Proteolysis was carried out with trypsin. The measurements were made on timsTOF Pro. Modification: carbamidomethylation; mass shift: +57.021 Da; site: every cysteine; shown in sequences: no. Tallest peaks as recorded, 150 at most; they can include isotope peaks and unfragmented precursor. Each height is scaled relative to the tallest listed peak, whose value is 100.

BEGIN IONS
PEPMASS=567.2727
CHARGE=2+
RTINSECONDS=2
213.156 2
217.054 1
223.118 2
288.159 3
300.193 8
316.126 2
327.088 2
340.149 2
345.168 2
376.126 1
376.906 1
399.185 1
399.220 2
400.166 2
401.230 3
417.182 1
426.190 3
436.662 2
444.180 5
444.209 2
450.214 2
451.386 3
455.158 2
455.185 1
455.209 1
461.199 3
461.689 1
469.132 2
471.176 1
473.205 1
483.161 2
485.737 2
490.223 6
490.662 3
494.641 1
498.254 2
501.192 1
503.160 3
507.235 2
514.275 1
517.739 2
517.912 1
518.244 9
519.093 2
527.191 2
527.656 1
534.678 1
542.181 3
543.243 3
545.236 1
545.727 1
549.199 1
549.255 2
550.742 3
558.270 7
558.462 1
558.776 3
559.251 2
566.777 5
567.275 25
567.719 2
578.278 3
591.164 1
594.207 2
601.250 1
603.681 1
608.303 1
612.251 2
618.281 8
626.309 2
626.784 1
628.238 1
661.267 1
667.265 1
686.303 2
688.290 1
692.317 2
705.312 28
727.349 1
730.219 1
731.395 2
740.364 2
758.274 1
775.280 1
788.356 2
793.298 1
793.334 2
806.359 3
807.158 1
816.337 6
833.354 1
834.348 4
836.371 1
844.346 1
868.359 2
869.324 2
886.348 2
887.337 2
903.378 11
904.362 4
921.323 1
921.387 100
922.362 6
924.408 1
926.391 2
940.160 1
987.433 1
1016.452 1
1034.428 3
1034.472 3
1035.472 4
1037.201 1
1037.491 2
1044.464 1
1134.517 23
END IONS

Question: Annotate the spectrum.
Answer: 921.387 is y8; 705.312 is y6; 567.275 is prec++; 903.378 is y8-H2O; 300.193 is b3; 618.281 is y5; 558.270 is prec-H2O++; 490.223 is y4; 816.337 is y7-H2O; 444.180 is internal SQNN; 904.362 is y8-NH3; 834.348 is y7; 1035.472 is y9 13C; 1034.472 is y9; 558.776 is prec-H2O++ 13C; 461.199 is y8++; 498.254 is b5-H2O; 626.309 is b6-H2O; 517.739 is y9++; 213.156 is b2; 987.433 is b9; 601.250 is y5-NH3; 688.290 is y6-NH3; 1016.452 is y9-H2O

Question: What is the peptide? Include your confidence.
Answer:
#1 VISESQNNDK, very strong

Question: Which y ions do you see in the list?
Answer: y4, y5, y6, y7, y8 and y9.

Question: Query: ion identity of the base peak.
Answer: That peak, m/z 921.387, is y8: the last 8 residues (SESQNNDK), charge 1+.

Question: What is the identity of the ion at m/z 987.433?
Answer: m/z 987.433, ion b9, the first 9 residues (VISESQNND), charge 1+.